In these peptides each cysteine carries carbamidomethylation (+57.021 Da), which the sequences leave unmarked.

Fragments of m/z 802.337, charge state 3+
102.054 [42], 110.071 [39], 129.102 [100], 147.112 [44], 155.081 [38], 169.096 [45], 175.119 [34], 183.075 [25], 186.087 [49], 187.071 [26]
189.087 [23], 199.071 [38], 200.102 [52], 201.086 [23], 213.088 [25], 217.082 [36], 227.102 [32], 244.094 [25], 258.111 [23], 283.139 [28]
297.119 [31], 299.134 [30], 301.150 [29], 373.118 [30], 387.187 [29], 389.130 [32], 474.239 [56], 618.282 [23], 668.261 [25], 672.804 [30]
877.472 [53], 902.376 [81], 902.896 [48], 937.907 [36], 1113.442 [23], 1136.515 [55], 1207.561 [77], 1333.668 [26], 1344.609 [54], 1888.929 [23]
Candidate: ESEGQAPCMAHACNSSTLGGQGR (highly likely)
Chemical formula: C92H149N33O37S3; Monoisotopic mass: 2403.9954 Da; Matched intensity: 43%; Cleavages seen: 8 of 22; Stretches of unproven order: E1-S2, E3-Q5, P7-A10, C13-L18, G19-G22
Annotated peaks:
102.054 [42] (a1), 110.071 [39] (imm H), 129.102 [100] (none), 147.112 [44] (none), 155.081 [38] (none), 169.096 [45] (none), 175.119 [34] (y1), 183.075 [25] (none), 186.087 [49] (none), 187.071 [26] (none)
189.087 [23] (a2), 199.071 [38] (b2-H2O), 200.102 [52] (none), 201.086 [23] (none), 213.088 [25] (none), 217.082 [36] (b2), 227.102 [32] (none), 244.094 [25] (none), 258.111 [23] (none), 283.139 [28] (none)
297.119 [31] (none), 299.134 [30] (none), 301.150 [29] (none), 373.118 [30] (none), 387.187 [29] (none), 389.130 [32] (int PCM), 474.239 [56] (y5), 618.282 [23] (none), 668.261 [25] (int PCMAHA), 672.804 [30] (y13²⁺)
877.472 [53] (none), 902.376 [81] (y17²⁺), 902.896 [48] (none), 937.907 [36] (y18²⁺), 1113.442 [23] (none), 1136.515 [55] (y11), 1207.561 [77] (y12), 1333.668 [26] (none), 1344.609 [54] (y13), 1888.929 [23] (none)

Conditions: Experimental condition: run type: standard. Which fragmentation method? HCD. Sample: chemically synthesised peptides.